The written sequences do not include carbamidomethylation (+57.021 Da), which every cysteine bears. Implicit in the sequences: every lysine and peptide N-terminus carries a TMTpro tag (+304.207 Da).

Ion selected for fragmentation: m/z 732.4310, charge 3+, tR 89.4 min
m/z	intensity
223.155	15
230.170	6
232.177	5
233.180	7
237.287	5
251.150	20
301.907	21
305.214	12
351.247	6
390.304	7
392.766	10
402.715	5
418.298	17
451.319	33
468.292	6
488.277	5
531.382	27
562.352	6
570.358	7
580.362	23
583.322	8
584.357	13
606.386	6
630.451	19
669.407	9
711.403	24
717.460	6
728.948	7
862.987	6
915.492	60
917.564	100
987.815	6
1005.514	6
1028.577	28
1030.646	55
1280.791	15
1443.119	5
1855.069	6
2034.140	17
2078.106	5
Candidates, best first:
1. ILVATDIHLGFMEK: 99%
Mods: only the fixed ones; Elemental formula: C89[13C]14H169N19[15N]4O26S; Calculated monoisotopic mass: 2194.2681 Da; Mass error: +1.4 ppm; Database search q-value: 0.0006; Stretches of unproven order: A4-D6
Annotation:
223.155 int IH-CO
251.150 int IH
305.214 cleaved tag
390.304 a1
418.298 b1
451.319 y1
531.382 b2
562.352 y2-H2O
580.362 y2
583.322 y7++
584.357 b8++
630.451 b3
669.407 b10++
711.403 y3
915.492 y5
917.564 b6
1028.577 y6
1030.646 b7
1280.791 b9

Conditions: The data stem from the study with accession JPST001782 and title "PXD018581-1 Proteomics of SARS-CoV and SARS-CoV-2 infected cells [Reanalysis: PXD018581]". Conditions of this sample: organism: Homo sapiens; strain: H1299; material: cells. Digested with trypsin. Instrument = Q Exactive HF-X.